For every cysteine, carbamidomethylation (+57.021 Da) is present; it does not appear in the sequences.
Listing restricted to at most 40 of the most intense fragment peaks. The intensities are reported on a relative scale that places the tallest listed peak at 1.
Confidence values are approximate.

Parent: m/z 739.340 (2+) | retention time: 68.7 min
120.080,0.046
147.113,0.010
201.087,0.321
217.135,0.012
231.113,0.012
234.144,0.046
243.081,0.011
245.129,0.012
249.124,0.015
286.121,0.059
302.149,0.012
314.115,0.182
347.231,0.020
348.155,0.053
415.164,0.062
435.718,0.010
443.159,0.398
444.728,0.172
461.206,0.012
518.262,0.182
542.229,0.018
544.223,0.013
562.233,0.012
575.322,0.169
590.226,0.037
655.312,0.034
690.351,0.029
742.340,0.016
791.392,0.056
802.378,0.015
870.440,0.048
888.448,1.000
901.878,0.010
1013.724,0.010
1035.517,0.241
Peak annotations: y1 +K at 147.11; y2 +S at 234.14; y3 +L at 347.23; y5 +PM at 575.32; y6 +D at 690.35; y7 +T at 791.39; y8 +P at 888.45; y8 2+ at 444.73; y9 +F at 1035.52; y9 2+ at 518.26; b2 +[-17.0265]-QM at 243.08; b3 +A at 314.12; b4 +E at 443.16; b5 +F at 590.23; y8-H2O at 870.44; y8-H2O 2+ at 435.72; a3 at 286.12; a4 at 415.16; a5 at 562.23; internal-AE at 201.09; internal-FP-CO at 217.14; internal-FP at 245.13; internal-AEF at 348.16; internal-FPTD at 461.21; internal-PTDPM at 542.23; internal-PTDPML at 655.31; imm F at 120.08
Candidate: [-17.0265]-QMAEFPTDPMLSK
Match confidence: 0.99
Formula: C65H100N14O21S2
Monoisotopic mass: 1476.6629 Da
Explained intensity: 97%
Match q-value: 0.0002
Taxon: Schizosaccharomyces pombe

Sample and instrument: Species of origin: Schizosaccharomyces pombe. Peptides were produced with trypsin as the protease. MS2 spectra: HCD, acquired on LTQ Orbitrap Elite.